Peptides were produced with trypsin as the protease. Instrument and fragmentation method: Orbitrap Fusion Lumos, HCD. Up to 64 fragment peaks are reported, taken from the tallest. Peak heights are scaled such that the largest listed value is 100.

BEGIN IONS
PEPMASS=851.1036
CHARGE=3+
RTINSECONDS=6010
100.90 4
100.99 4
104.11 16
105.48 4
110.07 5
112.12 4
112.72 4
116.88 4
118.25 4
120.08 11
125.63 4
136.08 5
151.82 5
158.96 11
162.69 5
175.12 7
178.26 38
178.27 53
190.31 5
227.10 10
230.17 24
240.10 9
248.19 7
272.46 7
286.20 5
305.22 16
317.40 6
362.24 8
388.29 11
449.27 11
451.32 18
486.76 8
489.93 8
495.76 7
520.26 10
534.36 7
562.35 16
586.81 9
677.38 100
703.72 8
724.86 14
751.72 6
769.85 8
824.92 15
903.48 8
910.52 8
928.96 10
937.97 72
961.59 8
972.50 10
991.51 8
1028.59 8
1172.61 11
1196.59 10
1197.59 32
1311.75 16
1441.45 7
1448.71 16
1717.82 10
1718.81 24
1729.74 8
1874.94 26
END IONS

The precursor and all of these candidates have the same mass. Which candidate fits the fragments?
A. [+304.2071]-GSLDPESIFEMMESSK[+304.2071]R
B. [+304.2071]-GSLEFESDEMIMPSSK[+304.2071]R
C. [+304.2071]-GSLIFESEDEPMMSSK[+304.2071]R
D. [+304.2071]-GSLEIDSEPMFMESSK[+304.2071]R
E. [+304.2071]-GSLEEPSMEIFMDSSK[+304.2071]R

Candidate A.

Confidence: very strong, 99%
Peak identities: imm(F) 120.08, y1 175.12, int PE 227.10, whole tag 305.22, b1 362.24, b2 449.27, a3 534.36, b3 562.35, y7++ 586.81, b4 677.38, y9++ 724.86, y11++ 824.92, b6 903.48, y5 910.52, y13-H2O++ 928.96, y13++ 937.97, b7-H2O 972.50, y7 1172.61, y9 1448.71, y13 1874.94